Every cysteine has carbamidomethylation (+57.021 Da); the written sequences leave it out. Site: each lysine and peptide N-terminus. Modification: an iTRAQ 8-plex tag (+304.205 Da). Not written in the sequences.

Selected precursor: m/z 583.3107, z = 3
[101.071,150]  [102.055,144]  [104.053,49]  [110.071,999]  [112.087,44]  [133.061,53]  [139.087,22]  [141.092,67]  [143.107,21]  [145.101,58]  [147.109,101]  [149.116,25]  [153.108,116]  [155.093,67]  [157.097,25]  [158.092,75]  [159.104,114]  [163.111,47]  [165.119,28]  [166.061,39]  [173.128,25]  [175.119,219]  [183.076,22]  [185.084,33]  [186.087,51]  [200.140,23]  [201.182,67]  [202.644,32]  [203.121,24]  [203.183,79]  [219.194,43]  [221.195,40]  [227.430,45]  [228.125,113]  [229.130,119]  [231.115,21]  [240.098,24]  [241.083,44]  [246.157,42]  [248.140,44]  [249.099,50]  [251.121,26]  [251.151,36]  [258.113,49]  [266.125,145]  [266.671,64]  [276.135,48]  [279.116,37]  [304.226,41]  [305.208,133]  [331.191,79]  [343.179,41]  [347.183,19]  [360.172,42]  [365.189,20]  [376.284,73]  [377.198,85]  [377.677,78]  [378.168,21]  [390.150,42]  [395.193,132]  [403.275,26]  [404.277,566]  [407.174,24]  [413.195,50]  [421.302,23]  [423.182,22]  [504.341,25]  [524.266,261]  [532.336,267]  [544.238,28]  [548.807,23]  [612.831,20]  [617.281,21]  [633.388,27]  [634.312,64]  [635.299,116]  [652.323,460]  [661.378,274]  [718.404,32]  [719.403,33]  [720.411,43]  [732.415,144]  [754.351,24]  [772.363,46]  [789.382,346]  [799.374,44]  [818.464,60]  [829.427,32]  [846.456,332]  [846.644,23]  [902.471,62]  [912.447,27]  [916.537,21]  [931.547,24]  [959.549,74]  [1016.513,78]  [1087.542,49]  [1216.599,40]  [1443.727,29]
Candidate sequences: {"VQEANIHQFMAR": "secure"}
Mods: only the fixed ones
Formula: C69[13C]7H122N23[15N]O21S
Calculated monoisotopic mass: 1746.9142 Da
Precursor error: -2.3 ppm
Backbone bonds with an ion: 11 of 11
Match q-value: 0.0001
Assignments: imm. Q = 101.07, imm. E = 102.06, imm. M = 104.05, imm. H = 110.07, imm. R-NH3 = 112.09, y1-NH3 = 158.09, y1 = 175.12, int AN = 186.09, y2-NH3 = 229.13, y2 = 246.16, int QF-CO = 248.14, int FM-CO = 251.12, int IH = 251.15, int HQ = 266.13, int QF = 276.14, int FM = 279.12, y3-NH3 = 360.17, a1 = 376.28, y3 = 377.20, y6^2 = 395.19, b1 = 404.28, int QFM = 407.17, int HQF = 413.20, a2 = 504.34, y4 = 524.27, b2 = 532.34, b7^2 = 548.81, b8^2 = 612.83, a3 = 633.39, y5-NH3 = 635.30, y5 = 652.32, b3 = 661.38, b4 = 732.42, y6-NH3 = 772.36, y6 = 789.38, a5 = 818.46, b5-NH3 = 829.43, b5 = 846.46, y7 = 902.47, a6 = 931.55, b6 = 959.55, y8 = 1016.51, y9 = 1087.54, y10 = 1216.60

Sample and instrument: The sample originates from Capra hircus. The sample: strain: Anhui white goat; material: ovary; itraq mix: prepubertal and pubertal ovaries. The peptides result from digestion with trypsin. Data were collected on Q Exactive HF.